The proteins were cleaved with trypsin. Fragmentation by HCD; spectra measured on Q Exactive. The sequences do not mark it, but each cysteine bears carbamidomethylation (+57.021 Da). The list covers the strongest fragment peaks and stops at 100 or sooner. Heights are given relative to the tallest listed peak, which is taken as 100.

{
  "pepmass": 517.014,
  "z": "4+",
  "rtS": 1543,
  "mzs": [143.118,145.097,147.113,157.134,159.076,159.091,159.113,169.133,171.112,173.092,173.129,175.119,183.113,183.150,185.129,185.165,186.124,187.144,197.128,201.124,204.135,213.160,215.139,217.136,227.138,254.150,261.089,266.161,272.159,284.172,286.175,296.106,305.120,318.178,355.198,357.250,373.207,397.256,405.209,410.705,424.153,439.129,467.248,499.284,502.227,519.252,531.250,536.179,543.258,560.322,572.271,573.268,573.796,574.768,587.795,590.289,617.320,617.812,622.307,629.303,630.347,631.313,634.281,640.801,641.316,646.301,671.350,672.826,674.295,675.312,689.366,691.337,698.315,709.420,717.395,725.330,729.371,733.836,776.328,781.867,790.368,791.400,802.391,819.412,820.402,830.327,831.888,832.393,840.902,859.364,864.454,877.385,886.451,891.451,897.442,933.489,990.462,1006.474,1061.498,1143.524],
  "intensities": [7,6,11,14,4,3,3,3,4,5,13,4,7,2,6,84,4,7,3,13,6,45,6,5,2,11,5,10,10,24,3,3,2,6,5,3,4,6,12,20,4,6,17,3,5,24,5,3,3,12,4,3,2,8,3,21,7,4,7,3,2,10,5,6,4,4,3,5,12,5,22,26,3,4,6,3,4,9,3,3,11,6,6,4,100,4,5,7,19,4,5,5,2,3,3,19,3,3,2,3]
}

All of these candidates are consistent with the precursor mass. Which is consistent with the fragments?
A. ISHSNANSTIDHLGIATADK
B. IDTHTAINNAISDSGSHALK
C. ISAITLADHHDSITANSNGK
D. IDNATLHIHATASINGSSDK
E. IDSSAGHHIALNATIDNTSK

Answer: C

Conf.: 0.99
Labelled peaks:
147.113 → y1
173.129 → a2
183.113 → b2-18
186.124 → y2-18
201.124 → b2
204.135 → y2
254.150 → b3-18
272.159 → b3
286.175 → internal AIT
318.178 → y3
373.207 → internal SAIT
405.209 → y4
502.227 → y5-17
519.252 → y5
572.271 → y11^2
573.268 → y6-17
587.795 → b11^2
590.289 → y6
622.307 → y18^3
631.313 → b12^2
640.801 → y12^2
691.337 → y7
698.315 → y13^2
729.371 → b14-18^2
733.836 → y14^2
781.867 → y15-17^2
790.368 → y15^2
831.888 → y16-18^2
832.393 → y16-17^2
840.902 → y16^2
891.451 → y9
897.442 → y17^2
1006.474 → y10
1143.524 → y11